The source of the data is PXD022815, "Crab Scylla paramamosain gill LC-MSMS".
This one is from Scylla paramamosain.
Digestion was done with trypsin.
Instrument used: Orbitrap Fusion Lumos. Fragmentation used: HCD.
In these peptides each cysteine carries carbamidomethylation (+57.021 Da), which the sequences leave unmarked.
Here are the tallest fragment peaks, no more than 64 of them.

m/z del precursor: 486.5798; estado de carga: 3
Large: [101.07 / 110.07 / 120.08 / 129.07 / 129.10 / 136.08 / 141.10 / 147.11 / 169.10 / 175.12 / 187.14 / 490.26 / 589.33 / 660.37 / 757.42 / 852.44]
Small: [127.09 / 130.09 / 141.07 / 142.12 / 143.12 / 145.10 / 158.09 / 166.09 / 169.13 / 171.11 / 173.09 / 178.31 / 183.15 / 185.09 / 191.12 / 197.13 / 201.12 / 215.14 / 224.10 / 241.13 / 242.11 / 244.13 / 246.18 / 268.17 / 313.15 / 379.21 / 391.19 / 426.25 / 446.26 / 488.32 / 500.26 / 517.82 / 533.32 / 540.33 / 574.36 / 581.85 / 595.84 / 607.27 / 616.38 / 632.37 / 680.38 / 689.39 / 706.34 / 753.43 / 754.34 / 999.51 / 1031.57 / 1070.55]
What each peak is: 147.11: y1 +K, 246.18: y2 +V, 446.26: y4 +AE, 574.36: y5 +K, 689.39: y6 +D, 852.44: y7 +Y, 999.51: y8 +F, 500.26: y8²⁺, 1070.55: y9 +A, 129.07: b2 +GA, 129.10: y1-H2O, 130.09: y1-NH3, 101.07: a2, 158.09: a3, 120.08: Imm-F, 136.08: Imm-Y
First choice: GAGTTAFYDKAEVK
Match probability: 99%
Monoisotopic mass: 1456.7198 Da | Intensity explained: 28% | Bonds covered: 9 of 13 | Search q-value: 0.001 | Organism: Scylla paramamosain | Observed mass: 1456.718 Da | Order taken from the database: G1-A2, G3-T5, A11-E12